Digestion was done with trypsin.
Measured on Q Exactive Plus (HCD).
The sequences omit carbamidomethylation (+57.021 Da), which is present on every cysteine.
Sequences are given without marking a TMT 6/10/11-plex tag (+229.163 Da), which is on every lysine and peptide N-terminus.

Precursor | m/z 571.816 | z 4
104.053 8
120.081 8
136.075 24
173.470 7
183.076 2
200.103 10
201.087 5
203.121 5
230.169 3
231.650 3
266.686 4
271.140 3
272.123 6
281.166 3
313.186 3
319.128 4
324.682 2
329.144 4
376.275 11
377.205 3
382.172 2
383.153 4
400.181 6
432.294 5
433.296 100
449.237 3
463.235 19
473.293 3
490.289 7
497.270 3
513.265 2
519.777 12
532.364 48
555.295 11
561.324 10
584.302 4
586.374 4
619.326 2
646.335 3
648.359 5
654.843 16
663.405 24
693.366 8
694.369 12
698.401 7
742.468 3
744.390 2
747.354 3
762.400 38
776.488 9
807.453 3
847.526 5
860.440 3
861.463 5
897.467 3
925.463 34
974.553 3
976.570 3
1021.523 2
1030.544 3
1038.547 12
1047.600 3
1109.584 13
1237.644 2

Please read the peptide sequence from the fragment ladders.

Neutral mass 2283.235 Da (precursor m/z 571.816, 4+).

For the y series, read from the C-terminus and start from water plus a proton (19.018):
y1 376.275: +357.257 = K(+229.16)
y2 433.296: +57.021 = G
y3 532.364: +99.068 = V
y4 663.405: +131.041 = M
y5 776.488: +113.083 = L/I
y6 847.526: +71.038 = A
y7 976.570: +129.044 = E
y8 1047.600: +71.030 = A
Subtract the last y ion from the whole peptide (MH+): 1236.64 = residues not identified by this step

b ions in order from the N-terminus, measured from a proton (1.007):
b1 377.205: +376.198 = M(+15.99) with the terminal +229.16
b2 490.289: +113.084 = L/I
b3 561.324: +71.035 = A
b4 648.359: +87.035 = S
b5 762.400: +114.041 = N
b6 925.463: +163.063 = Y
b7 1038.547: +113.084 = L/I
b8 1109.584: +71.037 = A
b9 1237.644: +128.060 = Q

The peptide in the match is M(ox)LASNYLAQAEALMVGK, at 2283.237 Da by calculation. Telling L from I takes more than these masses.

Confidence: 99%
Matched peaks:
  433.296 y2
  532.364 y3
  762.400 b5
  925.463 b6
  663.405 y4
  136.075 immonium Y
  1109.584 b8
  1038.547 b7
  376.275 y1
  561.324 b3
  200.103 internal AQ
  776.488 y5
  104.053 immonium M
  490.289 b2
  698.401 b5-64
  272.123 internal AEA
  400.181 internal AQAE
  648.359 b4
  847.526 y6
  201.087 internal AE
  861.463 b6-64
  329.144 internal QAE
  266.686 y3^2
  230.169 whole tag
  897.467 a6
  313.186 internal LAQ
  377.205 b1
  976.570 y7
  271.140 internal AQA
  1047.600 y8
  974.553 b7-64
  1237.644 b9
  744.390 b5-18
  1021.523 b7-17
  183.076 internal AE-18